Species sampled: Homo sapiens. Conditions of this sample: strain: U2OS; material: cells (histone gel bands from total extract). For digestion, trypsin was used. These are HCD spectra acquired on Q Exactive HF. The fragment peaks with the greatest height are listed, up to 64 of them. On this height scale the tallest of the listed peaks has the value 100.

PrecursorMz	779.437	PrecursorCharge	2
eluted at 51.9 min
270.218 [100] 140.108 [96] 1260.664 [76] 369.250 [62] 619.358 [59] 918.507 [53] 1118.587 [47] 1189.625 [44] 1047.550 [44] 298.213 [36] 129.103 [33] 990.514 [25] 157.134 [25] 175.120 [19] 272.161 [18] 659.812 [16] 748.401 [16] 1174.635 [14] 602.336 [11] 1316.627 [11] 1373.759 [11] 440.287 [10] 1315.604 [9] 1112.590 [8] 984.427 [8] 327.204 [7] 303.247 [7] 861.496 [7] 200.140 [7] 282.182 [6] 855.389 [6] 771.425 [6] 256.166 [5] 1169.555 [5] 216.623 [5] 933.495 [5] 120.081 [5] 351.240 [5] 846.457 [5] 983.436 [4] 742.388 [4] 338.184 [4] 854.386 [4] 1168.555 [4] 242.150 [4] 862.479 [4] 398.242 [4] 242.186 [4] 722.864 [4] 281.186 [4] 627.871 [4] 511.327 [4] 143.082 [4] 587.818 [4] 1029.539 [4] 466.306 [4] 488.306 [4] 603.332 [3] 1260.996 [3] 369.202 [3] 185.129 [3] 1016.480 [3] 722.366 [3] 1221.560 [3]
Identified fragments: y1 (175.120), y2 (338.184), y4 (619.358), y5 (748.401), y7 (918.507), y8 (1047.550), y9 (1118.587), y10 (1189.625), y11 (1260.664), y12 (1373.759), b2 (298.213), b3 (369.250), b4 (440.287), b5 (511.327), y4-NH3 (602.336), y8-H2O (1029.539), b2-NH3 (281.186), b3-H2O (351.240), a1 (157.134), a2 (270.218), internal AA (143.082), internal LA (185.129), internal LAA (256.166), internal PK[Propionyl] (282.182), internal LAAA (327.204)
Matches: {"K[Propionyl]LAAAEGLEPK[Propionyl]YR": "90%"}
PTMs: propionylation on K1 and propionylation on K11; Intensity explained: 64%; Bonds covered: 10 of 12; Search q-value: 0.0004; Order not shown by the fragments: G7-L8, P10-K11